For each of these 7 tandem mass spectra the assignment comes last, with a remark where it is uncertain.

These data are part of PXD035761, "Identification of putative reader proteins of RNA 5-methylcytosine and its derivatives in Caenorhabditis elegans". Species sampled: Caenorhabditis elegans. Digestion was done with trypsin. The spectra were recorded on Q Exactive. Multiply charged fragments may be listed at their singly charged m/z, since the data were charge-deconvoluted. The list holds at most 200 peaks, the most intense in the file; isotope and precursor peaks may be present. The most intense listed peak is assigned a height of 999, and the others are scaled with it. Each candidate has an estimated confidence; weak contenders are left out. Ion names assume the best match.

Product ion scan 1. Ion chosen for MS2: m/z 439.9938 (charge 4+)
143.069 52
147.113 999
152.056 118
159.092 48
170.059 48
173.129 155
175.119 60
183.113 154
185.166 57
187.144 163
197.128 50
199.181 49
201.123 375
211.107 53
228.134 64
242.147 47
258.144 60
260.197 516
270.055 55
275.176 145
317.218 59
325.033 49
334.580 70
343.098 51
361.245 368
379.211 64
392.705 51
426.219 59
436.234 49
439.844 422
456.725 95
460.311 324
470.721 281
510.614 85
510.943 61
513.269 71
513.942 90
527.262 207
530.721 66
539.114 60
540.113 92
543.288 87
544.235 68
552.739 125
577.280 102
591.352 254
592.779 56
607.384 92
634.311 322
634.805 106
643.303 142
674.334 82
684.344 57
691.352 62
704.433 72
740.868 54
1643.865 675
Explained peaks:
y(1) 147.113
a(2) 173.129
b(2)-H2O 183.113
b(2) 201.123
y(2) 260.197
y(15) 1643.865
Peptide matches:
1) LSVTNIPGIEEVNMIK | 90%
Share of listed intensity explained: 35%

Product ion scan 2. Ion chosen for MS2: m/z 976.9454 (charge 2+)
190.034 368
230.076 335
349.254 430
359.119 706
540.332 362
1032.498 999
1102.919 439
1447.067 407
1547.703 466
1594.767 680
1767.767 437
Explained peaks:
b(2) 230.076
b(3) 359.119
y(10) 1032.498
y(15) 1594.767
Peptide matches:
1) NDEFSTNITGSDISNNPK | 60%

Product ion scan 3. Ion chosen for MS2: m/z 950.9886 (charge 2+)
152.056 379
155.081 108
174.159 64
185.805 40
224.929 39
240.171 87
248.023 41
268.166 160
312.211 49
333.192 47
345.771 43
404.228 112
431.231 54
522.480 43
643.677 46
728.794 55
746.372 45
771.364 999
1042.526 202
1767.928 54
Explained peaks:
b(2) 155.081
a(3) 240.171
b(3) 268.166
b(4) 431.231
b(7) 746.372
y(6) 771.364
y(9) 1042.526
Peptide matches:
1) GPIYIDSITAVPYNSYK | 90%
Share of listed intensity explained: 62%

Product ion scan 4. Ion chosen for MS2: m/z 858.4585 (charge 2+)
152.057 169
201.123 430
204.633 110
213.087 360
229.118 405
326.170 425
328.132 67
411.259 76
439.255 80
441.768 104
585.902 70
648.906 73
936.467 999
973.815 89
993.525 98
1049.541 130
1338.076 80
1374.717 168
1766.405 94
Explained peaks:
a(2) 201.123
internal PD 213.087
b(2) 229.118
internal LPD 326.170
a(4) 411.259
b(4) 439.255
y(8) 936.467
y(9) 1049.541
y(12) 1374.717
Peptide matches:
1) DLLPDLLPAVYEETK | 90%
Share of listed intensity explained: 76%

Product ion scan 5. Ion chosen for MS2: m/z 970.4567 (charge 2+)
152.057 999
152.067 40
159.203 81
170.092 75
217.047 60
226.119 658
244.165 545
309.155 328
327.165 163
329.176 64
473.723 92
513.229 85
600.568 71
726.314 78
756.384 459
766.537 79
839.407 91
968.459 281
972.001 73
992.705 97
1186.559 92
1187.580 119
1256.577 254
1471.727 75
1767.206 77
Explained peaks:
y(2) 244.165
internal PQT-H2O 309.155
internal PQT 327.165
internal PVNSD 513.229
b(7) 756.384
y(16)-NH3++ 839.407
y(9) 968.459
Peptide matches:
1) NMPQTLADTPDPVNSDPK | 60%

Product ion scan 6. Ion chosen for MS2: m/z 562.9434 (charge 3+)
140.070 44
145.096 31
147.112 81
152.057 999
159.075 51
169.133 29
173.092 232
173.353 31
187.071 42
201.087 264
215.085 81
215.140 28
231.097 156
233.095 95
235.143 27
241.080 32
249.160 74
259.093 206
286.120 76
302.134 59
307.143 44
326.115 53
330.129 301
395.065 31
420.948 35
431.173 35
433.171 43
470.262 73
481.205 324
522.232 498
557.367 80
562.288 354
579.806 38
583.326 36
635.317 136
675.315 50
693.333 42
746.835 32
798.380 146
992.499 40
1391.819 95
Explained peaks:
y(1) 147.112
y(2) 307.143
y(5) 522.232
y(6) 635.317
y(7) 798.380
Peptide matches:
1) EPHDTLPVYIGASC[Carbamidomethyl]K | 90%
Share of listed intensity explained: 18%

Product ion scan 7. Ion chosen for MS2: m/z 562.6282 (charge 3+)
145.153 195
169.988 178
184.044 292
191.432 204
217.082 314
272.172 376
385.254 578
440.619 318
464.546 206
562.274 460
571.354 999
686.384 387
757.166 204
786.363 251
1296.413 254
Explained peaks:
internal TD 217.082
y(2) 272.172
y(3) 385.254
y(5) 571.354
y(6) 686.384
b(8) 786.363
Peptide matches:
1) KGDGEIEGLTDSVLPR | 90%
Share of listed intensity explained: 56%